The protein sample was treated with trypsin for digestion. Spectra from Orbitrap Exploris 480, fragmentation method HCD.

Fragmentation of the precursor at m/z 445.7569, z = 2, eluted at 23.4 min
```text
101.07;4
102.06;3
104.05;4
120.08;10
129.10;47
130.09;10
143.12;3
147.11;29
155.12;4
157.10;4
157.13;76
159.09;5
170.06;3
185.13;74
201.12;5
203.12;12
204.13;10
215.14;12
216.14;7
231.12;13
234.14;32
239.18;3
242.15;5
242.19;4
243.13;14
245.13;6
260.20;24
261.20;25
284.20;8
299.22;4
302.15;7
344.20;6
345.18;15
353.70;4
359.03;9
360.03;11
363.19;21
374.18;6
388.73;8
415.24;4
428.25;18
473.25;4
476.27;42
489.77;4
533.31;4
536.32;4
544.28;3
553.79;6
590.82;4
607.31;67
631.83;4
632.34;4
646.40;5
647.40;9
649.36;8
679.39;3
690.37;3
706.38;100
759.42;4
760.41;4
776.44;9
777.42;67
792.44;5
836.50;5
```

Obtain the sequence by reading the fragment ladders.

With m/z 445.7569 and charge 2+, the precursor has a neutral mass of 889.499 Da.

y series read C-terminus first; origin at water plus a proton (19.018):
y1 147.11: +128.09 = K
y2 234.14: +87.03 = S
y3 363.19: +129.05 = E
y4 476.27: +113.08 = L/I
y5 607.31: +131.04 = M
y6 706.38: +99.07 = V
y7 777.42: +71.04 = A
Gap between the last y ion and the whole peptide (MH+): 113.09 = L/I

b ions read from the N-terminal end; the starting point is a proton (1.007):
b2 185.13: +184.12 = maybe A + L/I; order not shown
b3 284.20: +99.07 = V
b4 415.24: +131.04 = M

So the match is LAVMLESK, and its mass works out to 889.494 Da. Note that the steps do not separate L from I.

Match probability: 0.99
Peak identities: y6 = 706.38, a2 = 157.13, b2 = 185.13, y5 = 607.31, y7 = 777.42, y1-18 = 129.10, y4 = 476.27, y2 = 234.14, y1 = 147.11, y3 = 363.19, y3-18 = 345.18, internal LE = 243.13, internal VM = 231.12, internal LE-28 = 215.14, internal VM-28 = 203.12, y1-17 = 130.09, b3 = 284.20, internal AVM = 302.15, y2-18 = 216.14, internal MLE = 374.18, internal ML = 245.13, internal VML = 344.20, b4 = 415.24, Imm-M = 104.05, internal VMLE = 473.25, y6^2 = 353.70, Imm-E = 102.06